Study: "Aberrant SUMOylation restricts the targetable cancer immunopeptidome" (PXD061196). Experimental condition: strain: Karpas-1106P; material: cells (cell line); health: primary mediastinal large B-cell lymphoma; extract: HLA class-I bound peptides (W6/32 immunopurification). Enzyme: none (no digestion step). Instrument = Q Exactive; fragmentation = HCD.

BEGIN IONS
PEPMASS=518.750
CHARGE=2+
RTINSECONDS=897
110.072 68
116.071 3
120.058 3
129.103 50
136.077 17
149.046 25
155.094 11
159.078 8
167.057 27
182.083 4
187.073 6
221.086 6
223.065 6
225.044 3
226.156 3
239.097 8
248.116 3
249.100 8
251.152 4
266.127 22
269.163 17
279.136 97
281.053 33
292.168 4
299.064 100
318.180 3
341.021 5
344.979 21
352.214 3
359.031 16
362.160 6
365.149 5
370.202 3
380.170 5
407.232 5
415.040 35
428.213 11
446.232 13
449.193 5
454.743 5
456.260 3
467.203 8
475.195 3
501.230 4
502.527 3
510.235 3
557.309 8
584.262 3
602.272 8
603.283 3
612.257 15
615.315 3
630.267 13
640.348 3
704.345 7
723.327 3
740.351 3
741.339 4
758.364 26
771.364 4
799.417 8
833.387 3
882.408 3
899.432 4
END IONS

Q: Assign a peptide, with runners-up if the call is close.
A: HQNSYKPY [confident]

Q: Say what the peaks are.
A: 110.072 imm H, 136.077 imm Y, 182.083 y1, 226.156 int KP, 248.116 b2-H2O, 249.100 b2-NH3, 266.127 b2, 279.136 y2, 292.168 int YK, 362.160 b3-H2O, 365.149 int NSY, 380.170 b3, 407.232 y3, 428.213 b7^2, 449.193 b4-H2O, 467.203 b4, 510.235 precursor-NH3^2, 602.272 a5, 612.257 b5-H2O, 630.267 b5, 740.351 b6-H2O, 741.339 b6-NH3, 758.364 b6, 882.408 y7-NH3, 899.432 y7

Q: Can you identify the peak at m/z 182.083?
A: At m/z 182.083 the ion is y1, which denotes the last residue (Y), charge 1+.

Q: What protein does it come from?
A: Heterogeneous nuclear ribonucleoprotein D0 (HNRNPD, Q14103), residues 348 to 355.

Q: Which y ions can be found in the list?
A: y1, y2, y3 and y7.

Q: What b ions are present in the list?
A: b2, b3, b4, b5, b6 and b7.